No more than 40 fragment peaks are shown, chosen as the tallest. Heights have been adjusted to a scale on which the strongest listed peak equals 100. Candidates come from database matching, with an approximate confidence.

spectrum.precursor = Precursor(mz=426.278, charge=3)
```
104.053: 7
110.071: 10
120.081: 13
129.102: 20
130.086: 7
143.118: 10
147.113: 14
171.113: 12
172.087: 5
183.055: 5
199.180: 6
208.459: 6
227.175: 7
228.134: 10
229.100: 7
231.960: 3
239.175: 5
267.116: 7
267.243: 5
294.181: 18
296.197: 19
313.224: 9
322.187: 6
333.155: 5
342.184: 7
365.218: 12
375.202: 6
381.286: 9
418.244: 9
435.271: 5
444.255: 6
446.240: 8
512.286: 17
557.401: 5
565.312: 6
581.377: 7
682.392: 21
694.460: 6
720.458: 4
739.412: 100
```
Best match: KLPMILALHLK
Assignment confidence: strong
PTMs: none
Bond coverage: 3 of 10
Residues the ladder does not order: K1-I5, A7-L10
Ions assigned:
147.11  y1+
581.38  y5+
694.46  y6+
129.10  y1-H2O+
130.09  y1-NH3+
104.05  immonium M
110.07  immonium H

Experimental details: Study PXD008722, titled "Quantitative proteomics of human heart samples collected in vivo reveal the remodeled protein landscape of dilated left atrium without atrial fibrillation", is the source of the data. Organism: Homo sapiens. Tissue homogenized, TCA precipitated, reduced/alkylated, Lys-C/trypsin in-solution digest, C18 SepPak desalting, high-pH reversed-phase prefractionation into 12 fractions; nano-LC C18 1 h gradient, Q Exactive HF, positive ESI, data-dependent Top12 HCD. Conditions of this sample: material: right atrium biopsy; clinical group: mitral valve regurgitation; fraction: 7. Protease: trypsin. These are HCD spectra.